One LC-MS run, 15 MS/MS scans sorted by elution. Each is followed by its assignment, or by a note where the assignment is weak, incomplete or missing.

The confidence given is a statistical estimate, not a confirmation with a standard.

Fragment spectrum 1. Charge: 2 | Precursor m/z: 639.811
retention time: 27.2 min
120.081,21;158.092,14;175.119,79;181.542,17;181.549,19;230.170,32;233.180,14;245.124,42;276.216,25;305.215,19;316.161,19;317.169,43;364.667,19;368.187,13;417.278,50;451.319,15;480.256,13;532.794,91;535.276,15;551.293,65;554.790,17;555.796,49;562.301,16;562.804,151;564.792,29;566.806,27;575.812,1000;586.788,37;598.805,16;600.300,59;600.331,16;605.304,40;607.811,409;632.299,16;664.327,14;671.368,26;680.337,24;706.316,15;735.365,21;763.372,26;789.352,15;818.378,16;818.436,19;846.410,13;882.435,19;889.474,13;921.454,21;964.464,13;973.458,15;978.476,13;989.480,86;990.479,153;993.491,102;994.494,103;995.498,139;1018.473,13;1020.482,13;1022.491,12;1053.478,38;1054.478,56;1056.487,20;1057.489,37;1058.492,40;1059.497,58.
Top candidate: (+304.21)-M(+15.99)M(+15.99)EAFASR
Estimated confidence: strong, 90%
Formula: C47[13C]7H88N12[15N]2O17S2; Matched intensity: 21%; Bond coverage: 4 of 7
What each peak is:
y1	175.119
y4	480.256
y5	551.293
y6	680.337
y1-NH3	158.092
y2-NH3	245.124
y3-NH3	316.161
y7-CH4SO	763.372
b3-CH4SO	664.327
b4-CH4SO	735.365
b5-CH4SO	882.435
precursor-CH4SO 2+	607.811
F immonium	120.081
whole tag	305.215

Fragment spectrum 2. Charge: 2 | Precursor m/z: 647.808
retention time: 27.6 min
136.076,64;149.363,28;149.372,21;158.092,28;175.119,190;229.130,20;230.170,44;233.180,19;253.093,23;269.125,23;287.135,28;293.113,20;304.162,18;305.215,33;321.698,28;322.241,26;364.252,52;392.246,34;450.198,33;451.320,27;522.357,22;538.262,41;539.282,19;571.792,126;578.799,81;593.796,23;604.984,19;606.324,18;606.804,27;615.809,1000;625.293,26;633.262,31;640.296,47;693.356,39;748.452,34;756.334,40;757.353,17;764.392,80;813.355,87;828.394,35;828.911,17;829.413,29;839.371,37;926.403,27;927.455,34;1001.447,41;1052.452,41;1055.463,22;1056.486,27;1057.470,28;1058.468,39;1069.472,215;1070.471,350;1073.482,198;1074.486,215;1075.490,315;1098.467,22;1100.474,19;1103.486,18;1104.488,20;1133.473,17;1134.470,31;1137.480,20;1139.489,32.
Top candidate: (+304.21)-SM(+15.99)MSAYER
Estimated confidence: strong, 90%
Formula: C47[13C]7H88N12[15N]2O18S2; Matched intensity: 43%; Bond coverage: 7 of 7
What each peak is:
y1	175.119
y2	304.162
y4	538.262
y5	625.293
y6	756.334
b1	392.246
b2	539.282
b4	757.353
b5	828.394
y1-NH3	158.092
y2-NH3	287.135
y3-NH3	450.198
y7-CH4SO	839.371
b3-CH4SO	606.324
b4-CH4SO	693.356
b5-CH4SO	764.392
b6-CH4SO	927.455
a1	364.252
precursor-CH4SO 2+	615.809
Y immonium	136.076
whole tag	305.215

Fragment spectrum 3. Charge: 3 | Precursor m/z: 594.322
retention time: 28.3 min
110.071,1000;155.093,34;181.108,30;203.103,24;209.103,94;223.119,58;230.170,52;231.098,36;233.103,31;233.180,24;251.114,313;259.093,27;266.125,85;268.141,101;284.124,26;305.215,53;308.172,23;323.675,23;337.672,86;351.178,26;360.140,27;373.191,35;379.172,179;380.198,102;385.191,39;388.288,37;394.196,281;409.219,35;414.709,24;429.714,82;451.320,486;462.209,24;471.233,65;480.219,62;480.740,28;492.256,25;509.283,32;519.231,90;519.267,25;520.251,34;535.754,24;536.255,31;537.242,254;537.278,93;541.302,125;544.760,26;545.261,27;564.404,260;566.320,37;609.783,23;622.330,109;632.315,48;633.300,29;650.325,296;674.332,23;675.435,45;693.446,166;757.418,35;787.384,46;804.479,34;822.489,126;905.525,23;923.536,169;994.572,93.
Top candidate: (+42.01)-AHQTGIHATEELK(+304.21)
Estimated confidence: very strong, 99%
Formula: C71[13C]7H126N20[15N]2O25; Matched intensity: 84%; Bond coverage: 11 of 12
What each peak is:
y1	451.320
y2	564.404
y3	693.446
y4	822.489
y5	923.536
y6	994.572
y7 2+	566.320
b2	251.114
b3	379.172
b4	480.219
b5	537.242
b6	650.325
b7	787.384
b7 2+	394.196
b8 2+	429.714
b10 2+	544.760
y3-H2O	675.435
y4-H2O	804.479
y5-H2O	905.525
y11-NH3 2+	757.418
b2-H2O	233.103
b4-H2O	462.209
b5-H2O	519.231
b6-H2O	632.315
b6-NH3	633.300
b7-H2O 2+	385.191
b9-H2O 2+	471.233
b10-H2O 2+	535.754
a2	223.119
a3	351.178
a6	622.330
internal HA-CO	181.108
internal TE-CO	203.103
internal HA	209.103
internal TE	231.098
internal EE	259.093
internal HQ	266.125
internal GIH	308.172
internal TEE	360.140
internal TGIH	409.219
H immonium	110.071
whole tag	305.215
b10-H2O 2+ M+1	536.255
b10 2+ M+1	545.261

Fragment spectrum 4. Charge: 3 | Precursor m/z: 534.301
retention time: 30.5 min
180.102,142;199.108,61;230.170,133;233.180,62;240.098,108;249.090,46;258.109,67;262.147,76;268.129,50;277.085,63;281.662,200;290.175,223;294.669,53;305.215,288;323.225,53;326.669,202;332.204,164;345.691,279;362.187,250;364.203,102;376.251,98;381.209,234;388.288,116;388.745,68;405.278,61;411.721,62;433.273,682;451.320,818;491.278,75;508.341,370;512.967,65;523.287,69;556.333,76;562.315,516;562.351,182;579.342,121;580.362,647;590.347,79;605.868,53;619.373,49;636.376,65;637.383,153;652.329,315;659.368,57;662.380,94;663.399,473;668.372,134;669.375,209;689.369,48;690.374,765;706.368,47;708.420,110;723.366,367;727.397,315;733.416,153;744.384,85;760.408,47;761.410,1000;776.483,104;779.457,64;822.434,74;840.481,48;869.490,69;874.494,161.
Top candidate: (+304.21)-QEQALM(+15.99)EK(+304.21)
Estimated confidence: very strong, 99%
Formula: C56[13C]14H119N13[15N]4O22S; Matched intensity: 58%; Bond coverage: 7 of 7
What each peak is:
y1	451.320
y2	580.362
y3	727.397
y3 2+	364.203
y4	840.481
b1	433.273
b2	562.315
b3	690.374
b4	761.410
b5	874.494
y2-H2O	562.351
y3-CH4SO	663.399
y3-CH4SO 2+	332.204
y4-CH4SO	776.483
b4-NH3	744.384
a1	405.278
a3	662.380
a4	733.416
precursor-CH4SO 3+	512.967
internal EQ-H2O	240.098
internal M(+15.99)E-CO	249.090
internal EQ	258.109
internal M(+15.99)E	277.085
whole tag	305.215

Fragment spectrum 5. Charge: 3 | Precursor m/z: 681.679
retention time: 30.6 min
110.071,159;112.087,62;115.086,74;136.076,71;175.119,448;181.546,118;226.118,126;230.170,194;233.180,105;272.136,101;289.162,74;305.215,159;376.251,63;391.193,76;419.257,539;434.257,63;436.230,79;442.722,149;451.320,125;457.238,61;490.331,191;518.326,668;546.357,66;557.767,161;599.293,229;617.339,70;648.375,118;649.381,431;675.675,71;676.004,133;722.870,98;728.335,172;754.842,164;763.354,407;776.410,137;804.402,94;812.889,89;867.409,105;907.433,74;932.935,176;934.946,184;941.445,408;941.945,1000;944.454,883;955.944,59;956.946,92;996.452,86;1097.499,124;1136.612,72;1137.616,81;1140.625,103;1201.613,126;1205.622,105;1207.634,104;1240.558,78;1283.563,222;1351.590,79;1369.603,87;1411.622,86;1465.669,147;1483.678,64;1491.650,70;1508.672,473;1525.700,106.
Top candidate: (+304.21)-NVPQGETEREYFNR
Estimated confidence: very strong, 99%
Formula: C82[13C]7H136N24[15N]2O29; Matched intensity: 48%; Bond coverage: 9 of 13
What each peak is:
y1	175.119
y2	289.162
y3	436.230
y4	599.293
y5	728.335
y6 2+	442.722
y8 2+	557.767
y12	1525.700
y12 2+	763.354
y13 2+	812.889
b1	419.257
b2	518.326
b10 2+	722.870
b11 2+	804.402
y2-NH3	272.136
y6-NH3	867.409
y7-NH3	996.452
y8-NH3	1097.499
y10-NH3	1283.563
y11-NH3	1411.622
y12-NH3	1508.672
y12-NH3 2+	754.842
a2	490.331
precursor-H2O 3+	675.675
precursor-NH3 3+	676.004
internal PQ	226.118
R-NH3 immonium	112.087
Y immonium	136.076
whole tag	305.215

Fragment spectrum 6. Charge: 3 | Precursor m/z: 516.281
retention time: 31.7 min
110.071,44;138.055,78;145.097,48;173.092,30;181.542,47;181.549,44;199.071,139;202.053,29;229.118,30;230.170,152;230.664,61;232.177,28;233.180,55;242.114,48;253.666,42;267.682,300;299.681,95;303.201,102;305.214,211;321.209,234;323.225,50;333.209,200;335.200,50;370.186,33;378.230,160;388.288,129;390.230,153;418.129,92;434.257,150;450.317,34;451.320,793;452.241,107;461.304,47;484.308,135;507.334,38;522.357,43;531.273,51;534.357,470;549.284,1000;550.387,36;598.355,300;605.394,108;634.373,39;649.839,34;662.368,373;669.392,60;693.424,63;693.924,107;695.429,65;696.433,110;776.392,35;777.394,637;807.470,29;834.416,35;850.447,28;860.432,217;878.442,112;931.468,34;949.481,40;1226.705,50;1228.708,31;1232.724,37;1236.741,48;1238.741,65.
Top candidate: (+304.21)-EDIDTAM(+15.99)K(+304.21)
Estimated confidence: very strong, 99%
Formula: C53[13C]14H113N11[15N]4O23S; Matched intensity: 64%; Bond coverage: 7 of 7
What each peak is:
y1	451.320
y2	598.355
y2 2+	299.681
y3	669.392
y3 2+	335.200
b1	434.257
b2	549.284
b3	662.368
b4	777.394
b5	878.442
b6	949.481
y2-CH4SO	534.357
y2-CH4SO 2+	267.682
y3-CH4SO	605.394
y3-CH4SO 2+	303.201
b2-H2O	531.273
b5-H2O	860.432
b6-H2O	931.468
a3	634.373
a5	850.447
internal TA-CO	145.097
internal TA	173.092
internal DI	229.118
whole tag	305.214

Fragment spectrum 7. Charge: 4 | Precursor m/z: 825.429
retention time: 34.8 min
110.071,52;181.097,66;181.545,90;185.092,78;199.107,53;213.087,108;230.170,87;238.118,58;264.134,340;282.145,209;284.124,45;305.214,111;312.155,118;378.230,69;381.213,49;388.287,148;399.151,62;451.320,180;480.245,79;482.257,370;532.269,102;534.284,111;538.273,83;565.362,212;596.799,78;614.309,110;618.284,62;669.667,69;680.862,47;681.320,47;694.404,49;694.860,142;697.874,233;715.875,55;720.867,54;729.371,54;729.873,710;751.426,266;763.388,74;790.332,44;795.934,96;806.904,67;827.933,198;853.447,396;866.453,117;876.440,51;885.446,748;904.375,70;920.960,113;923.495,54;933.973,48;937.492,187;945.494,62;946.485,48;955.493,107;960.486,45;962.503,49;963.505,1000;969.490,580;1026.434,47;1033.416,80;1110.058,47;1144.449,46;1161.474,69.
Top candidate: (+304.21)-GGDM(+15.99)SEEK(+304.21)PVDPAPTTVPDGENK(+304.21)
Estimated confidence: very strong, 99%
Formula: C122[13C]21H231N29[15N]6O50S; Matched intensity: 61%; Bond coverage: 14 of 22
What each peak is:
y1	451.320
y2	565.362
y3	694.404
y4	751.426
y5	866.453
y6	963.505
y6 2+	482.257
b3	534.284
b4	681.320
b7	1026.434
b8 2+	729.873
b10 2+	827.933
b11 2+	885.446
b12 2+	933.973
b13 2+	969.490
y6-H2O	945.494
y6-NH3	946.485
b8-H2O 2+	720.867
b11-H2O 2+	876.440
b13-H2O 2+	960.486
b16-H2O 2+	1110.058
internal PT-H2O	181.097
internal DP-CO	185.092
internal PT	199.107
internal DP	213.087
internal DPA	284.124
internal PVD	312.155
internal PDGE	399.151
internal PVDPA	480.245
whole tag	305.214

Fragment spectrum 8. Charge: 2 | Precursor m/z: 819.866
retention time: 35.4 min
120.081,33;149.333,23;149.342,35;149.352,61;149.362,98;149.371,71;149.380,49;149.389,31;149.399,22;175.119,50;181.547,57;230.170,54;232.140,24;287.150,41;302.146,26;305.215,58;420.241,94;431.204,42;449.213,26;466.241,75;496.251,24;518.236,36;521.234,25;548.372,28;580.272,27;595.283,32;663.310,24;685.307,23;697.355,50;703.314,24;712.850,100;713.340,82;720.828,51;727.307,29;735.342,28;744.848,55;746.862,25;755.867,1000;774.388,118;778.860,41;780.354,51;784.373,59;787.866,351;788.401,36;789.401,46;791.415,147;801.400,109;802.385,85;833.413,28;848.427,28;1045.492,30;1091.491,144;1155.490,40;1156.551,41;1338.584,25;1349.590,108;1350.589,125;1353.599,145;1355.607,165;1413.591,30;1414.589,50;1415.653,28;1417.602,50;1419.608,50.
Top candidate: (+304.21)-DC(+57.02)M(+15.99)LGM(+15.99)EFSGR
Estimated confidence: strong, 90%
Formula: C60[13C]7H108N16[15N]2O23S3; Matched intensity: 20%; Bond coverage: 7 of 10
What each peak is:
y1	175.119
y2	232.140
y4	466.241
y5	595.283
b1	420.241
b2	580.272
b3	727.307
y3-NH3	302.146
y4-NH3	449.213
y7-CH4SO	735.342
y8-CH4SO	848.427
b3-CH4SO	663.310
b5-CH4SO	833.413
b7-H2O	1155.490
precursor-CH4SO 2+	787.866
F immonium	120.081
whole tag	305.215

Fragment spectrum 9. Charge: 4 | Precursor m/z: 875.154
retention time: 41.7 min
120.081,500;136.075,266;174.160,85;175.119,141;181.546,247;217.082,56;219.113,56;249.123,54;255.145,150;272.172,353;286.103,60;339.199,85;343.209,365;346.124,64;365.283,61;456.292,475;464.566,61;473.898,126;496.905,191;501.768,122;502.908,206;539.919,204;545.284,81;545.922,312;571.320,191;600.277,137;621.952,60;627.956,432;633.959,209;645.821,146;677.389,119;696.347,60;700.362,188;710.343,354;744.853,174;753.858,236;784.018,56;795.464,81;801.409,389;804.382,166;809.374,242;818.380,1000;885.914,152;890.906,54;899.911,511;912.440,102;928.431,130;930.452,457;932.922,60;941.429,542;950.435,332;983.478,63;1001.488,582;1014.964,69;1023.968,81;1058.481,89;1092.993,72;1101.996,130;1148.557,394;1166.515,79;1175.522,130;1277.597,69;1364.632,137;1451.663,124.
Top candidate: (+304.21)-RTDSTHSSNESEYTFSSEFAETEDIAPR
Estimated confidence: very strong, 99%
Formula: C141[13C]7H222N38[15N]2O58; Matched intensity: 84%; Bond coverage: 22 of 27
What each peak is:
y1	175.119
y2	272.172
y3	343.209
y4	456.292
y5	571.320
y6	700.362
y7	801.409
y8	930.452
y9	1001.488
y10	1148.557
y11	1277.597
y12	1364.632
y13	1451.663
b3	677.389
b3 2+	339.199
b6 2+	501.768
b7 2+	545.284
b9 2+	645.821
b10 2+	710.343
b10 3+	473.898
b11 2+	753.858
b11 3+	502.908
b12 2+	818.380
b12 3+	545.922
b13 2+	899.911
b13 3+	600.277
b14 2+	950.435
b14 3+	633.959
b15 2+	1023.968
b18 2+	1175.522
b18 3+	784.018
y2-NH3	255.145
y8-H2O	912.440
y9-H2O	983.478
b11-H2O 2+	744.853
b12-H2O 2+	809.374
b13-H2O 2+	890.906
b14-H2O 2+	941.429
b15-H2O 2+	1014.964
b16-H2O 2+	1058.481
b17-H2O 2+	1101.996
b18-H2O 2+	1166.515
internal TD	217.082
internal FA	219.113
internal TF	249.123
internal ESE	346.124
F immonium	120.081
Y immonium	136.075

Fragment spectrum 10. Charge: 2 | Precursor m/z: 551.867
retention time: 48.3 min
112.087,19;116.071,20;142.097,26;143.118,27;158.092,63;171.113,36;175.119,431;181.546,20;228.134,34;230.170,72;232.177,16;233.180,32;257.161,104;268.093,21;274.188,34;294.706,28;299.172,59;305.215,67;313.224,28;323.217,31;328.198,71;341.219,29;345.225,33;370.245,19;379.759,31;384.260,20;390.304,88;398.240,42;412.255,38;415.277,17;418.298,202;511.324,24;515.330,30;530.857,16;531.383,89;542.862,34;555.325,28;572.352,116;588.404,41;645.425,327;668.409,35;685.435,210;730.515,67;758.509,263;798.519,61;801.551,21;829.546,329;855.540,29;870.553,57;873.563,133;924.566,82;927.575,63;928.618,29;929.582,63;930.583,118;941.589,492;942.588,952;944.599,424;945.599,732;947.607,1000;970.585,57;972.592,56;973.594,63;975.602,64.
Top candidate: (+304.21)-LLGGLAVR
Estimated confidence: very strong, 99%
Formula: C44[13C]7H92N12[15N]2O12; Matched intensity: 36%; Bond coverage: 7 of 7
What each peak is:
y1	175.119
y2	274.188
y3	345.225
y5	515.330
y6	572.352
y7	685.435
b1	418.298
b2	531.383
b3	588.404
b4	645.425
b5	758.509
b6	829.546
b7	928.618
y1-NH3	158.092
y2-NH3	257.161
y3-NH3	328.198
y6-NH3	555.325
y7-NH3	668.409
a1	390.304
a5	730.515
a6	801.551
precursor-H2O 2+	542.862
internal LGG	228.134
internal GGLA	299.172
internal LGGL	341.219
R-NH3 immonium	112.087
whole tag	305.215

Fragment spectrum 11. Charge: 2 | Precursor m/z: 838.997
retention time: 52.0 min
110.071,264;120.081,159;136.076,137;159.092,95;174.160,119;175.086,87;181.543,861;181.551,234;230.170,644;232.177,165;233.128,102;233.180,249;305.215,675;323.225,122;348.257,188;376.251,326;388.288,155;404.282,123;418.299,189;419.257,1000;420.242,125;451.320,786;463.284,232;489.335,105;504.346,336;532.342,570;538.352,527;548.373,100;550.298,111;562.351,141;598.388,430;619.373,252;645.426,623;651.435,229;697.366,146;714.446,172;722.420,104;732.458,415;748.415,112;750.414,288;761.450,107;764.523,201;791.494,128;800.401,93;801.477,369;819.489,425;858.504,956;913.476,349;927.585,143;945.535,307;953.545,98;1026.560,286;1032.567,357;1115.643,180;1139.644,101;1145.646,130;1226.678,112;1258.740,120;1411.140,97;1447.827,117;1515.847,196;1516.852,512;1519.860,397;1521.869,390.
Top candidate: (+304.21)-ASVGMYLISK(+304.21)
Estimated confidence: very strong, 99%
Formula: C64[13C]14H131N13[15N]4O20S; Matched intensity: 29%; Bond coverage: 9 of 9
What each peak is:
y1	451.320
y2	538.352
y3	651.435
y4	764.523
y5	927.585
y7	1115.643
b1	376.251
b2	463.284
b3	562.351
b4	619.373
b5	750.414
b6	913.476
b7	1026.560
b8	1139.644
b9	1226.678
a1	348.257
a5	722.420
Y immonium	136.076
whole tag	305.215

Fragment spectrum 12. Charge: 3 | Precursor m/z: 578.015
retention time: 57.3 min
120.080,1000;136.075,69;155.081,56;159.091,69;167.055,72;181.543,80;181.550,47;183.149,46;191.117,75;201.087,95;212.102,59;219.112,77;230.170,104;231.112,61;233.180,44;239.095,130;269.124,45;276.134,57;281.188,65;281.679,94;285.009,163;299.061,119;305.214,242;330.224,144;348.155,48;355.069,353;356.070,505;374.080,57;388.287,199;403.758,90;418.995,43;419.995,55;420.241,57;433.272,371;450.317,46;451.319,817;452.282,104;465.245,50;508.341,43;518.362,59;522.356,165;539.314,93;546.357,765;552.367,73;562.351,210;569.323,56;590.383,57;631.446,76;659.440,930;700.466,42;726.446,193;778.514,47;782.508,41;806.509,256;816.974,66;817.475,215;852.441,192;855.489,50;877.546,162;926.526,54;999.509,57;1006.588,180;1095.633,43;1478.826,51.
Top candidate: (+304.21)-QLLFAEFQK(+304.21)
Estimated confidence: very strong, 99%
Formula: C70[13C]14H132N14[15N]4O20; Matched intensity: 59%; Bond coverage: 7 of 8
What each peak is:
y1	451.319
y3	726.446
y4	855.489
y5	926.526
b1	433.272
b2	546.357
b3	659.440
b4	806.509
b5	877.546
b6	1006.588
y2-NH3	562.351
y2-NH3 2+	281.679
a2	518.362
a3	631.446
a4	778.514
internal FA-CO	191.117
internal AE	201.087
internal FA	219.112
internal FQ	276.134
internal FAE	348.155
F immonium	120.080
whole tag	305.214

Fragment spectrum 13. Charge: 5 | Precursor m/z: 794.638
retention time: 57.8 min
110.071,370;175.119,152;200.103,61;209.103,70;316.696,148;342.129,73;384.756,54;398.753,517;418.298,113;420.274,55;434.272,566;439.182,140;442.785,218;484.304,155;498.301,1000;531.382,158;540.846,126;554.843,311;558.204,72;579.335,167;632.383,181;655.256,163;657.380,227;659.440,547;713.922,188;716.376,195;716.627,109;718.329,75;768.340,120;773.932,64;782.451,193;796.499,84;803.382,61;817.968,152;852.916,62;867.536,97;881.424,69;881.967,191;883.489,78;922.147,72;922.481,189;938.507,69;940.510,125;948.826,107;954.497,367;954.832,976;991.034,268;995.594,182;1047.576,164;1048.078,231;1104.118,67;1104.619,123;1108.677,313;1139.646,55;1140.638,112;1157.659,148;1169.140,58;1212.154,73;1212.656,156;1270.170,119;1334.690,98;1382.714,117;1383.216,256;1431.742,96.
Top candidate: (+304.21)-LIQHAQIPPEDSEIITNMAHLGVPIVTDSTLRR
Estimated confidence: very strong, 99%
Formula: C168[13C]7H291N47[15N]2O53S; Matched intensity: 85%; Bond coverage: 21 of 32
What each peak is:
y1	175.119
y5	632.383
y5 2+	316.696
y10	1157.659
y10 2+	579.335
y12 2+	657.380
y13 2+	713.922
y14 2+	782.451
y15 2+	817.968
y16 2+	883.489
y17 2+	940.510
y18 2+	991.034
y19 2+	1047.576
y20 2+	1104.118
y22 2+	1212.154
y25 2+	1382.714
y25 3+	922.147
y26 3+	954.497
b1	418.298
b2	531.382
b3	659.440
b4	796.499
b4 2+	398.753
b5	867.536
b5 2+	434.272
b6	995.594
b6 2+	498.301
b7	1108.677
b7 2+	554.843
b11 2+	773.932
b13 2+	881.967
b14 2+	938.507
y10-H2O	1139.646
y10-NH3	1140.638
internal AQ	200.103
internal HA	209.103
internal PED	342.129
internal PPED	439.182
internal PEDSE	558.204
internal PPEDSE	655.256
H immonium	110.071
y25 3+ M+1	922.481
y26 3+ M+1	954.832
y19 2+ M+1	1048.078
y20 2+ M+1	1104.619
y22 2+ M+1	1212.656
y25 2+ M+1	1383.216

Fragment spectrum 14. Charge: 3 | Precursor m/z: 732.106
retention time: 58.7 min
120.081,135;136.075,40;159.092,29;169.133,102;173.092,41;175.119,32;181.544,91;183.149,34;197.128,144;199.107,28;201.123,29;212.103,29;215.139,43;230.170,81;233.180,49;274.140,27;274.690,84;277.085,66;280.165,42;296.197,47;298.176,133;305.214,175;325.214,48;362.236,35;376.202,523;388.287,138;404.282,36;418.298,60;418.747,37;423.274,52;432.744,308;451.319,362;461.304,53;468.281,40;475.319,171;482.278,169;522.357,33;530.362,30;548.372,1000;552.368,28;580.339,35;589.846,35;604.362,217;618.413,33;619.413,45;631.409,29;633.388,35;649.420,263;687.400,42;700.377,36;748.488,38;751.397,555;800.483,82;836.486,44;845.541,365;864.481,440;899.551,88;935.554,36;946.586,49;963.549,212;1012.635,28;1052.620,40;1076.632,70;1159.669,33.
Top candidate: (+304.21)-GLEM(+15.99)LVLTATPVTPK(+304.21)
Estimated confidence: very strong, 99%
Formula: C87[13C]14H174N18[15N]4O28S; Matched intensity: 70%; Bond coverage: 13 of 14
What each peak is:
y1	451.319
y2	548.372
y2 2+	274.690
y3	649.420
y3 2+	325.214
y4	748.488
y5	845.541
y5 2+	423.274
y6	946.586
b1	362.236
b2	475.319
b3	604.362
b4	751.397
b5	864.481
b6	963.549
b7	1076.632
y2-H2O	530.362
y3-H2O	631.409
b4-CH4SO	687.400
b5-CH4SO	800.483
b6-CH4SO	899.551
b7-CH4SO	1012.635
b8-H2O	1159.669
a5	836.486
a6	935.554
internal PV-CO	169.133
internal TA	173.092
internal PV	197.128
internal TP	199.107
internal VT	201.123
internal LT	215.139
internal TAT	274.140
internal EM(+15.99)	277.085
internal TPV-H2O	280.165
internal TPV	298.176
whole tag	305.214

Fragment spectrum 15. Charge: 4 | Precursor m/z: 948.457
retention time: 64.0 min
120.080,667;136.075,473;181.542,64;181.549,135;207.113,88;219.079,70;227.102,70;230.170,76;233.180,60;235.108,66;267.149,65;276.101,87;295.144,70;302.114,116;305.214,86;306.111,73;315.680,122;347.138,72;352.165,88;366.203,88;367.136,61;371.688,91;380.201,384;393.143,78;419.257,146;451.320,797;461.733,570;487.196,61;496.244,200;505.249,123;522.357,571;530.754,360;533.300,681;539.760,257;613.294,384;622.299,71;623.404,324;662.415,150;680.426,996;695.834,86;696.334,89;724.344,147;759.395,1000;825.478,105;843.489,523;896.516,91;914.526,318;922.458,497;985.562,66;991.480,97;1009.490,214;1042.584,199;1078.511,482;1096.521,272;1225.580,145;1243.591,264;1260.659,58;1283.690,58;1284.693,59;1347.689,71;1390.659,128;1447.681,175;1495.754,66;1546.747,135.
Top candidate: (+304.21)-NNPEYSSFFGVMGASSAM(+15.99)VFSAM(+15.99)GAAYGTAK(+304.21)
Estimated confidence: weak, 55%
Alternatives: (+304.21)-NNPEYSSFFGVM(+15.99)GASSAMVFSAM(+15.99)GAAYGTAK(+304.21) (weak, 40%)
What each peak is (first sequence):
y1	451.320
y2	522.357
y3	623.404
y4	680.426
y5	843.489
y6	914.526
y7	985.562
y8	1042.584
y10	1260.659
y11	1347.689
b1	419.257
b2	533.300
b4	759.395
b5	922.458
b6	1009.490
b7	1096.521
b8	1243.591
b9	1390.659
b10	1447.681
b11	1546.747
y4-H2O	662.415
y5-H2O	825.478
y6-H2O	896.516
y11-CH4SO	1283.690
b6-H2O	991.480
b7-H2O	1078.511
b8-H2O	1225.580
internal SF-CO	207.113
internal AM(+15.99)	219.079
internal PE	227.102
internal SF	235.108
internal FF-CO	267.149
internal AM(+15.99)G	276.101
internal FF	295.144
internal SAM(+15.99)	306.111
internal MGAS	347.138
internal FFG	352.165
internal SSAM(+15.99)	393.143
F immonium	120.080
Y immonium	136.075
whole tag	305.214
y11-CH4SO M+1	1284.693

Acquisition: Species sampled: Mus musculus. Sample details: material: cerebellum; tmt mix: wild type and Fmr1 knockout. Proteins were proteolysed with trypsin. Setup: Orbitrap Eclipse, HCD.